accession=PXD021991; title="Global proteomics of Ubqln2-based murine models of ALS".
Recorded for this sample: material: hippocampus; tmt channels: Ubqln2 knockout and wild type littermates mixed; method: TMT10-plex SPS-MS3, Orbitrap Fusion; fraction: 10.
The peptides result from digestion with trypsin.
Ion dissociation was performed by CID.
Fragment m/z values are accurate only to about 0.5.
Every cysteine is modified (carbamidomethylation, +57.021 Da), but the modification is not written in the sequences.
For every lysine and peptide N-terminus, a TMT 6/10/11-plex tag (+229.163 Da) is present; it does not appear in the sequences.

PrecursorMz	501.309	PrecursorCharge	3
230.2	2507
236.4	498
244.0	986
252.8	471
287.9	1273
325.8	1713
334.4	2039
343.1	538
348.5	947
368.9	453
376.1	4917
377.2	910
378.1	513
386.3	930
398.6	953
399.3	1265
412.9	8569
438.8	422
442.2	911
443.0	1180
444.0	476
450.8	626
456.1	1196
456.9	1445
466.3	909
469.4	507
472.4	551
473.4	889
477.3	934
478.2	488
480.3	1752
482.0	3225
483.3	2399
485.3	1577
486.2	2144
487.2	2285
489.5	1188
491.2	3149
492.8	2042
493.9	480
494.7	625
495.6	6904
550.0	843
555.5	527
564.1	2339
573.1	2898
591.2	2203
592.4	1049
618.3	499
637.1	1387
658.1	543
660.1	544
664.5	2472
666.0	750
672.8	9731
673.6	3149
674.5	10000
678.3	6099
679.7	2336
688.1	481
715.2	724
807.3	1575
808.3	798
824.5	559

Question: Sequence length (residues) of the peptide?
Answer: Number of residues: 9.

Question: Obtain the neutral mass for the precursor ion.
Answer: Neutral mass: 1500.905 Da; formula: (m/z − 1.00728) × 3.

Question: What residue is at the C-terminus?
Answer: Lysine (K).

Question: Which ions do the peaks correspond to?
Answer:
  412.9 b5++
  495.6 parent-H2O+++
  678.3 y4
  376.1 y1
  564.1 b8++
  487.2 y2-NH3
  591.2 y3
  486.2 y2-H2O
  807.3 y5
  456.1 b6++
  592.4 y3 isotope
  348.5 b4++
  386.3 b1
  377.2 y1 isotope
  808.3 y5 isotope
  824.5 b5
  252.8 y2++

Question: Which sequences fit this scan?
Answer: RLPVESSQK, high, 99%

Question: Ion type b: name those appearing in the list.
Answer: b1, b4, b5, b6 and b8.

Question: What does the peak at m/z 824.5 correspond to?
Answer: m/z 824.5: b5, the first 5 residues (RLPVE), charge 1+.

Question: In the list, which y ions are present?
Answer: y1, y2, y3, y4 and y5.

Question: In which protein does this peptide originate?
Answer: Zinc finger CCCH domain-containing protein 11A (Zc3h11a, Q6NZF1, Mus musculus), residues 593 to 601.